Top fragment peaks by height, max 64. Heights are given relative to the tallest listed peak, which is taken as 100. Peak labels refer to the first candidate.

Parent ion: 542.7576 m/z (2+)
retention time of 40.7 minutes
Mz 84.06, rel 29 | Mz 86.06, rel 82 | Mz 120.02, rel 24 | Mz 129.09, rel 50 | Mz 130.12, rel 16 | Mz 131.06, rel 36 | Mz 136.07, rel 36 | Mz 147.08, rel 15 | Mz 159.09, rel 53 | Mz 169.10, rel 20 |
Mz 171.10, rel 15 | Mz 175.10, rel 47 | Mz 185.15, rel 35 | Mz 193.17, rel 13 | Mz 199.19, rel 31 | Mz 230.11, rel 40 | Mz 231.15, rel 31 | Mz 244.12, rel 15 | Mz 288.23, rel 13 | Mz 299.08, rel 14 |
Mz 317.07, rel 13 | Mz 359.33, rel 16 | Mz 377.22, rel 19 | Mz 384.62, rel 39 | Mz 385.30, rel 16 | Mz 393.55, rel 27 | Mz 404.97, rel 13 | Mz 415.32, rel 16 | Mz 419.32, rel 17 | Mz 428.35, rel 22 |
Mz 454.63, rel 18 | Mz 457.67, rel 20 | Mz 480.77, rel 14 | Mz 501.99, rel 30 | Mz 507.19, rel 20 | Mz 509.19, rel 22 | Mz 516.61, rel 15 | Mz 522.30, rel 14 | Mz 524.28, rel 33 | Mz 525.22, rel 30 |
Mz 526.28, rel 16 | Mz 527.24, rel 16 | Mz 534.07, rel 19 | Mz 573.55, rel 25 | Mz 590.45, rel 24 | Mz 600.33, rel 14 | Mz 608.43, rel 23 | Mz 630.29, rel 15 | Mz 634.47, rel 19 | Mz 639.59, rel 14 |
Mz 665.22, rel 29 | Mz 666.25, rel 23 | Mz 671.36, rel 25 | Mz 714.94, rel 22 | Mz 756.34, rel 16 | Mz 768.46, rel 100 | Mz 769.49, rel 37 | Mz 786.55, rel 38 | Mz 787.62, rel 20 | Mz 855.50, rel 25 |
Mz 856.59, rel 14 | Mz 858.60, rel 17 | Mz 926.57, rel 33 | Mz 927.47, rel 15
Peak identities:
- immonium F, 120.02
- a2, 131.06
- b2, 159.09
- y1, 175.10
- b3, 230.11
- b4-H2O, 299.08
- b4, 317.07
- y3, 377.22
- y6^2, 384.62
- y7^2, 428.35
- y4, 524.28
- precursor-H2O^2, 534.07
- y5, 671.36
- y6, 768.46
- y6+i, 769.49
- y7, 855.50
- y7+i, 856.59
- y8, 926.57
- y8+i, 927.47
Matches: {"SAASPFFSDR": "99%"}
Formula: C48H69N13O16
Calculated monoisotopic mass: 1083.4985 Da
From protein: RNA recognition motif-containing protein (TGME49_291330, A0A125YM76)
Residues: 83-92
Taxon: Toxoplasma gondii
Observed mass: 1083.501 Da
Stretches of unproven order: S1-A2, S8-D9

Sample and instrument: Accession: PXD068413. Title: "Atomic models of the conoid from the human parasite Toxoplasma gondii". Sample source (organism): Toxoplasma gondii. Proteolytic enzyme: trypsin. Which instrument? Orbitrap Eclipse. Low-resolution MS/MS; allow 0.5 m/z on fragment masses.